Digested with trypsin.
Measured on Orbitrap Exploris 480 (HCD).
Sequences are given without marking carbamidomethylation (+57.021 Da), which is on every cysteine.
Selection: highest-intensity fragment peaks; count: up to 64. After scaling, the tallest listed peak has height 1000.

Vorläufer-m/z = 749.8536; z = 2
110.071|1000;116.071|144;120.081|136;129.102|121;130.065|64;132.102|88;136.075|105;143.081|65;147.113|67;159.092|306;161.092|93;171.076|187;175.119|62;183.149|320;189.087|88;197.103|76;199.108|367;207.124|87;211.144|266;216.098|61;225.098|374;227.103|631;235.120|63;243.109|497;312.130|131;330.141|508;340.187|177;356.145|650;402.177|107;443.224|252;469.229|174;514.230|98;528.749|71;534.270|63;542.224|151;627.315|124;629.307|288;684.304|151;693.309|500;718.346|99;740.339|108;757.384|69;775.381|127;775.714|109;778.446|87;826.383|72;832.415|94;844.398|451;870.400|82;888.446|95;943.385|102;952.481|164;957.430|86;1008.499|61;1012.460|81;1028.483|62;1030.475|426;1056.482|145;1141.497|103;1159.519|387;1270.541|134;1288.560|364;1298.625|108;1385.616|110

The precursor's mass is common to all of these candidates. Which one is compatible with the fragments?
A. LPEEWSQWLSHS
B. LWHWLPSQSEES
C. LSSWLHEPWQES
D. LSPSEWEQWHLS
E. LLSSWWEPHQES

Candidate A. b and y ions matched: 15 for A, 2 for B, 2 for C, 3 for D and 2 for E.

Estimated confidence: 0.99
What each peak is:
m/z 110.071: immonium H
m/z 159.092: immonium W
m/z 183.149: a(2)+
m/z 199.108: internal PE-CO
m/z 211.144: b(2)+
m/z 216.098: internal SQ
m/z 225.098: y(2)-H2O+
m/z 227.103: internal PE
m/z 243.109: y(2)+
m/z 312.130: y(3)-H2O+
m/z 330.141: y(3)+
m/z 340.187: b(3)+
m/z 356.145: internal PEE
m/z 402.177: internal WSQ
m/z 443.224: y(4)+
m/z 469.229: b(4)+
m/z 542.224: internal PEEW
m/z 629.307: y(5)+
m/z 684.304: y(11)-H2O++
m/z 693.309: y(11)++
m/z 740.339: y(6)-NH3+
m/z 826.383: y(7)-H2O+
m/z 844.398: y(7)+
m/z 870.400: b(7)+
m/z 1012.460: y(8)-H2O+
m/z 1028.483: a(8)+
m/z 1030.475: y(8)+
m/z 1056.482: b(8)+
m/z 1141.497: y(9)-H2O+
m/z 1159.519: y(9)+
m/z 1270.541: y(10)-H2O+
m/z 1288.560: y(10)+
m/z 1385.616: y(11)+